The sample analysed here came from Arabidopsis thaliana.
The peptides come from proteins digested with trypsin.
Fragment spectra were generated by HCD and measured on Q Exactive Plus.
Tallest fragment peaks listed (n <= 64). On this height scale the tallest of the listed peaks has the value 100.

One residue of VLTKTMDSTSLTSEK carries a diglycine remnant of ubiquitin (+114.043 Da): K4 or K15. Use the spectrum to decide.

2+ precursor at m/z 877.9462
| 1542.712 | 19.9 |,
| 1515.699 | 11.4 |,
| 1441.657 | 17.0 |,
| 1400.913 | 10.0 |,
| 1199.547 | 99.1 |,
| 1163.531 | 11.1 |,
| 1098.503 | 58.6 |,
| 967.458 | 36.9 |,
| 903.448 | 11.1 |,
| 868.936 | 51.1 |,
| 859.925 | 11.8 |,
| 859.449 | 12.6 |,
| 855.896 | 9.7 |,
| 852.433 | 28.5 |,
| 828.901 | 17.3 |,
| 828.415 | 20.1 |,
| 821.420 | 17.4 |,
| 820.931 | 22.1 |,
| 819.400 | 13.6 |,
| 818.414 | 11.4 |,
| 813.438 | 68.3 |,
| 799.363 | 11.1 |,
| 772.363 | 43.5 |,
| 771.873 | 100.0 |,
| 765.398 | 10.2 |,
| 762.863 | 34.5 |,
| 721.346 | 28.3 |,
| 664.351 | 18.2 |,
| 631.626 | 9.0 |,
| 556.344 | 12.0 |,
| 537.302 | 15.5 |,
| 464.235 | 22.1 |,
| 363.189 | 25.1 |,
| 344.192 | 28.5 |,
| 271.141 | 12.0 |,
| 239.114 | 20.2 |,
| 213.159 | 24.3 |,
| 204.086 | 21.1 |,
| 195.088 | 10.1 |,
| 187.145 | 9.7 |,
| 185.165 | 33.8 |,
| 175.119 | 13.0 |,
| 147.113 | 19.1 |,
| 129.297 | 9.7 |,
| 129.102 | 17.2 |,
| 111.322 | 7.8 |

Assigned site K4: VLTK(gg)TMDSTSLTSEK. There is a fit between y9 at 967.458, y10 at 1098.503 and y11 at 1199.547 and K4, and none between y9 at 967.458, y10 at 1098.503 and y11 at 1199.547 and K15.

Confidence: confident
Labelled peaks: 129.102 -> y1-H2O | 147.113 -> y1 | 185.165 -> a2 | 213.159 -> b2 | 344.192 -> internal TK(gg) | 363.189 -> y3 | 464.235 -> y4 | 556.344 -> b4 | 664.351 -> y6 | 721.346 -> y12++ | 762.863 -> y13-H2O++ | 765.398 -> y7 | 771.873 -> y13++ | 819.400 -> y14-H2O++ | 828.415 -> y14++ | 852.433 -> y8 | 868.936 -> prec-H2O++ | 903.448 -> b7 | 967.458 -> y9 | 1098.503 -> y10 | 1199.547 -> y11 | 1542.712 -> y13